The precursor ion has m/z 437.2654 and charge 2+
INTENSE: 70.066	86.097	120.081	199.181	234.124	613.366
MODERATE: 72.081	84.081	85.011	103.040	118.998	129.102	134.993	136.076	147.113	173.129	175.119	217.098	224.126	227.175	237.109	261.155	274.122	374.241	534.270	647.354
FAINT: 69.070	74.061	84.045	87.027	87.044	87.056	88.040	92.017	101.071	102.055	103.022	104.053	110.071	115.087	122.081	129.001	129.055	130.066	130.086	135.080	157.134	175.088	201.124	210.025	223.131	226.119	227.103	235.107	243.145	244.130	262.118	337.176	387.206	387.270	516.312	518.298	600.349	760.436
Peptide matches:
1) ILIC(cam)LNK (prob. 99%)
Formula: C39H72N10O10S
Precursor mass error: +1.0 ppm
Share of listed intensity explained: 43%
Bonds covered: 6 of 6
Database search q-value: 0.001
Taxon: Saccharomyces cerevisiae
Neutral mass: 872.516 Da
Explained peaks: 84.081 = immonium K-NH3, 86.097 = immonium L/I, 87.056 = immonium N, 129.102 = y1-H2O, 130.086 = y1-NH3, 147.113 = y1, 199.181 = a2, 227.175 = b2, 243.145 = y2-H2O, 244.130 = y2-NH3, 261.155 = y2, 274.122 = int IC(cam), 374.241 = y3, 387.206 = int LIC(cam), 534.270 = y4, 647.354 = y5, 760.436 = y6

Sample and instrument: Organisms in this study: Chlamydomonas reinhardtii and Saccharomyces cerevisiae. The peptides come from proteins digested with trypsin. The experiment used Q Exactive HF as its mass spectrometer. Note that fragments of known charge are reported as if singly charged.